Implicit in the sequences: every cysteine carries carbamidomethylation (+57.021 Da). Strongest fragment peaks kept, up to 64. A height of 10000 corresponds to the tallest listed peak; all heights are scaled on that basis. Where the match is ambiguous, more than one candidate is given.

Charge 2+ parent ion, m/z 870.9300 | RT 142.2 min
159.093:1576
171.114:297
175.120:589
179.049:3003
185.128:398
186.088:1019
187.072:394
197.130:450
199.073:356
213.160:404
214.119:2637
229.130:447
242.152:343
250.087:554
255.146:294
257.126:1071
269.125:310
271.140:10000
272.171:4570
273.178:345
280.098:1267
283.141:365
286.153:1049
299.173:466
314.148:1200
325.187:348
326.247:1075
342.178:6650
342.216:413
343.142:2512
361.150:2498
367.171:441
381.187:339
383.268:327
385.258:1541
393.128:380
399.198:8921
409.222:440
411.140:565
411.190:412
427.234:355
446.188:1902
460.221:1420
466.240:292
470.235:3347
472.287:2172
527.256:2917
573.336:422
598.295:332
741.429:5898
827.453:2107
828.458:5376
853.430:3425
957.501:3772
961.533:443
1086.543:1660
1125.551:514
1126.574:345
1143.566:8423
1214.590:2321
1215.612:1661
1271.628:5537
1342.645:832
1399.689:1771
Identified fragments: y1 at 175.120; y2 at 272.171; y3 at 385.258; y4 at 472.287; y5 at 573.336; y7 at 741.429; y8 at 828.458; y9 at 957.501; y10 at 1086.543; y11 at 1143.566; y12 at 1214.590; y13 at 1271.628; y14 at 1342.645; y15 at 1399.689; b2 at 214.119; b3 at 271.140; b4 at 342.178; b5 at 399.198; b6 at 470.235; b7 at 527.256; b8 at 598.295; y2-NH3 at 255.146; y11-H2O at 1125.551; b5-H2O at 381.187; internal LG at 171.114; internal GAG at 186.088; internal GE at 187.072; internal LGA at 242.152; internal GAGA at 257.126; internal LGAG at 299.173
Leading candidate: (+43.01)-GLGAGAGAGEESPATSLPR [0.99]
Molecular formula: C71H117N23O28
Calculated monoisotopic mass: 1739.8438 Da
Mass error: +0.9 ppm
Explained intensity: 72%
Bonds covered: 16 of 18
From protein: Membrane-associated progesterone receptor component 2 (PGRMC2, O15173)
Taxon: Homo sapiens
Residues whose order the peaks leave open: G1-L2, P13-A14

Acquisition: Taxon: Homo sapiens. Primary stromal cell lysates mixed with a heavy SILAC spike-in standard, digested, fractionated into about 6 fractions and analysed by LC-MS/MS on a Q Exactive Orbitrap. Sample details: material: eutopic endometrial stromal cells; method: SILAC spike-in standard, Q Exactive LC-MS/MS. Cleavage enzyme: trypsin. The data were collected using HCD fragmentation.